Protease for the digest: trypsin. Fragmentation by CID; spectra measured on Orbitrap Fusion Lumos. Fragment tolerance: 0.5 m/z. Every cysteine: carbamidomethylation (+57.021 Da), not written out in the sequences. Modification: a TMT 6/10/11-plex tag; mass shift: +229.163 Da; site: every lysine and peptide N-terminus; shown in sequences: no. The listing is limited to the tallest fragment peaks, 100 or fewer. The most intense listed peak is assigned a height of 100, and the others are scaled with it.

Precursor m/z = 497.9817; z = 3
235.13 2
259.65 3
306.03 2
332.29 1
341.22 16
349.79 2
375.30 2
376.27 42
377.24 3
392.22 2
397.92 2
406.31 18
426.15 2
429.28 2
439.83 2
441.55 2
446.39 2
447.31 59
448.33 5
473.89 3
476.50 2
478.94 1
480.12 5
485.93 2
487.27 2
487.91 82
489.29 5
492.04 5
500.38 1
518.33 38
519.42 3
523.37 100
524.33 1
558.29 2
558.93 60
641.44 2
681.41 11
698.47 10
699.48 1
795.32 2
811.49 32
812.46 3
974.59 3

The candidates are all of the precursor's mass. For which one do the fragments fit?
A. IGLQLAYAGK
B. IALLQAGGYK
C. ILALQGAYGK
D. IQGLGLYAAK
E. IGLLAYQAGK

IQGLGLYAAK, candidate D. Matched ions (b and y): 3 for A, 1 for B, 2 for C, 12 for D and 3 for E.

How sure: firm, 99%
Fragment annotation: y3^2 = 259.65 | b5^2 = 349.79 | y1 = 376.27 | y1 13C = 377.24 | b6^2 = 406.31 | y2-18 = 429.28 | y2 = 447.31 | y2 13C = 448.33 | b7^2 = 487.91 | precursor-18^3 = 492.04 | y3 = 518.33 | y3 13C = 519.42 | b8^2 = 523.37 | b9^2 = 558.93 | b4 = 641.44 | y4 = 681.41 | b5 = 698.47 | b5 13C = 699.48 | b6 = 811.49 | b6 13C = 812.46 | b7 = 974.59